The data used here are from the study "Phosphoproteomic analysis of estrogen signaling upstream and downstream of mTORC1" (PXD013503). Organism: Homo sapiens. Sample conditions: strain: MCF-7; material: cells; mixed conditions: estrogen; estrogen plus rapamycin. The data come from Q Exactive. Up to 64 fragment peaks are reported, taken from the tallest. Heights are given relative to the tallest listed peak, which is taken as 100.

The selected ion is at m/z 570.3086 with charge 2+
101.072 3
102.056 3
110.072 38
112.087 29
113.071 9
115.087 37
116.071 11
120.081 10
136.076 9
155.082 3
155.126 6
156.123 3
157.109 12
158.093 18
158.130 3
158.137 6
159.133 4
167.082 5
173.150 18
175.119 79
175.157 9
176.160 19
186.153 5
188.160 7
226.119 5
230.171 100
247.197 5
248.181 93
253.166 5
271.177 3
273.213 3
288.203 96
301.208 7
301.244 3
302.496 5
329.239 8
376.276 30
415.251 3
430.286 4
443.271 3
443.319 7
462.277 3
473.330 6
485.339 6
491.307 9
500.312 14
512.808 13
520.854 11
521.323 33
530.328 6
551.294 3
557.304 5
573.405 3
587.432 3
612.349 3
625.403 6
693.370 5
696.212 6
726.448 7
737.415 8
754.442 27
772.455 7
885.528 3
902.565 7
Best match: unidentified